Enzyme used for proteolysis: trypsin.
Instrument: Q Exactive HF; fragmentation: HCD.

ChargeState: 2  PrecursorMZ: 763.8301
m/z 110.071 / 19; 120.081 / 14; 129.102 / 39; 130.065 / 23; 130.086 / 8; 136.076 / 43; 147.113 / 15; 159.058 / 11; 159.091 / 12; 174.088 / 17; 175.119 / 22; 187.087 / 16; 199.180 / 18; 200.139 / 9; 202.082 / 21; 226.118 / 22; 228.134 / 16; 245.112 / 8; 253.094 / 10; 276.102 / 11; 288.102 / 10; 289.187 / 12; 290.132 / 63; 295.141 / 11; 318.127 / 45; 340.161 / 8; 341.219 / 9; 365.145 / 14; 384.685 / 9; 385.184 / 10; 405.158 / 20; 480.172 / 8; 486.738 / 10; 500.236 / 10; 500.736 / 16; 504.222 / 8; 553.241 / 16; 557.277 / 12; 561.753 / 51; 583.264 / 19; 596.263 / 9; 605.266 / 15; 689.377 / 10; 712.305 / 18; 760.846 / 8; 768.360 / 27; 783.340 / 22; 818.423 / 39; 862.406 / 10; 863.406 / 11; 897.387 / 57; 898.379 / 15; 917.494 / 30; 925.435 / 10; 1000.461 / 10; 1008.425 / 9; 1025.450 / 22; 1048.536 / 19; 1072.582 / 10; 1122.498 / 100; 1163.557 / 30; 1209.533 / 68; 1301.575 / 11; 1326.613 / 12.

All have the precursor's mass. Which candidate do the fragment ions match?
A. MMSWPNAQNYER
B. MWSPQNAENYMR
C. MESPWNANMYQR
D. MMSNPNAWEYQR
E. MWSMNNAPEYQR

B.

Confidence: 0.99
Fragment annotation:
m/z 1122.498: y9
m/z 1209.533: y10
m/z 290.132: a2
m/z 897.387: y7
m/z 561.753: y9++
m/z 318.127: b2
m/z 136.076: immonium Y
m/z 1025.450: y8
m/z 226.118: int PQ
m/z 175.119: y1
m/z 783.340: y6
m/z 405.158: b3
m/z 583.264: y4
m/z 712.305: y5
m/z 553.241: y9-NH3++
m/z 605.266: y10++
m/z 159.091: immonium W
m/z 1008.425: y8-NH3
m/z 596.263: y10-H2O++
m/z 340.161: int PQN
m/z 504.222: y8-H2O++
Probably co-isolated: NSYDMVEDATIAAK, 2+, precursor 764.36. Ions: y1 147.113, b2 202.082, y3 289.187, b3 365.145, b4 480.172, y8 818.423, y9 917.494, y10 1048.536, y11 1163.557